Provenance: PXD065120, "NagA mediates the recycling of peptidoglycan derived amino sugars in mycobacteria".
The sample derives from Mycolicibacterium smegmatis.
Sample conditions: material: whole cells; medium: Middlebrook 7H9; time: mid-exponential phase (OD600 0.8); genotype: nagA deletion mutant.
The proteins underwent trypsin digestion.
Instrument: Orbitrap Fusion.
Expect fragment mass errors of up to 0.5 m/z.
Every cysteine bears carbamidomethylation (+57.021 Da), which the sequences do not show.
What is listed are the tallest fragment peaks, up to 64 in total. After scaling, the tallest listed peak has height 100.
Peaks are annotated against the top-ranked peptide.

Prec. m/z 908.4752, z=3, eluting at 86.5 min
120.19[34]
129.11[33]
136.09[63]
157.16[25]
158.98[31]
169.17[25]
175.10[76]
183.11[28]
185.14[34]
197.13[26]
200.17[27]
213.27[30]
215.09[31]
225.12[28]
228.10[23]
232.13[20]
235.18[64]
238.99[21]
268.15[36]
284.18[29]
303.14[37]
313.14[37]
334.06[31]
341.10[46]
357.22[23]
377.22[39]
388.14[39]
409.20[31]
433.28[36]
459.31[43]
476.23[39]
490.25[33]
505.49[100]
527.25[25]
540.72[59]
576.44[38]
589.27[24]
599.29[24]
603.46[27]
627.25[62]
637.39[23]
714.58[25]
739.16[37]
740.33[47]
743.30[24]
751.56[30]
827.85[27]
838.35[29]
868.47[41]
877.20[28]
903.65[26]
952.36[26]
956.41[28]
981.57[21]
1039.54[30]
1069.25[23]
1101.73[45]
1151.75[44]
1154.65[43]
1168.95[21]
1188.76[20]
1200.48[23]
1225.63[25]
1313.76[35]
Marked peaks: 175.10 -> y1 +R | 627.25 -> y6 | 740.33 -> y7 +L | 1039.54 -> y10 +GEL | 1154.65 -> y11 +D | 1225.63 -> y12 +A | 505.49 -> b11²⁺ | 540.72 -> b12²⁺ +A | 1151.75 -> b13 +A | 576.44 -> b13²⁺ | 157.16 -> y1-H2O | 169.17 -> b2-NH3 | 981.57 -> a11 | 120.19 -> Imm-F
Interpretation: KGLSEGGIPIGAALFSADGELLGSGHNR [0.90]
Modifications: none; Molecular formula: C118H191N35O39; Monoisotopic mass: 2722.4038 Da; Precursor error: -0.0 ppm; Intensity explained: 29%; Backbone bonds with an ion: 9 of 27; Observed mass: 2722.404 Da; Order not fixed by the main ion series: K1-G11, L14-S16, G19-L21, G23-N27